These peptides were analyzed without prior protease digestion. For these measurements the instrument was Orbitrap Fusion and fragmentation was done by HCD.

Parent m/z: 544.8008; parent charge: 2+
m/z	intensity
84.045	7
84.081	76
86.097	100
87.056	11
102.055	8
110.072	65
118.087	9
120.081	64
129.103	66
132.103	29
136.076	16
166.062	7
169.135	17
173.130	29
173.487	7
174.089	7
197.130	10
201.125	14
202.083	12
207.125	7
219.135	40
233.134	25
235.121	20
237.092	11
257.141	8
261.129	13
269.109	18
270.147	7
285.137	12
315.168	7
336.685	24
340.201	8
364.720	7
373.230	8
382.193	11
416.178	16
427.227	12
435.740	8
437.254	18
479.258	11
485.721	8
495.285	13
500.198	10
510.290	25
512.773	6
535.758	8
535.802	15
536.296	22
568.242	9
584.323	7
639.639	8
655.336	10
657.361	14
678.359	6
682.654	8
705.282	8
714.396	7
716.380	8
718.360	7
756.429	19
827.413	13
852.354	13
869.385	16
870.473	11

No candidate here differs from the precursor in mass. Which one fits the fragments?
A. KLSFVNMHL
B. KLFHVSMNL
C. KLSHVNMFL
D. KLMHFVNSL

Selected: D, KLMHFVNSL. Number of matched b and y ions: 2 for A, 2 for B, 3 for C and 10 for D.

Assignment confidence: 99%
Fragment ions: y1 = 132.103, y2 = 219.135, y6 = 716.380, b3 = 373.230, b4 = 510.290, b5 = 657.361, b6 = 756.429, b7 = 870.473, b7 2+ = 435.740, b8 2+ = 479.258, y2-H2O = 201.125, y3-H2O = 315.168, b7-NH3 2+ = 427.227, prec-H2O 2+ = 535.802, prec-NH3 2+ = 536.296, int(NS-CO) = 174.089, int(NS) = 202.083, int(HF-CO) = 257.141, int(MH) = 269.109, int(HF) = 285.137, int(LMH) = 382.193, int(MHF) = 416.178, imm K-NH3 = 84.081, imm L/I = 86.097, imm N = 87.056, imm H = 110.072, imm F = 120.081
Probable co-eluting peptide: M[+15.9949]LNEFPHAI (2+), giving b2 = 261.129, y3 = 340.201, y4 = 437.254, y5 = 584.323, y7 = 827.413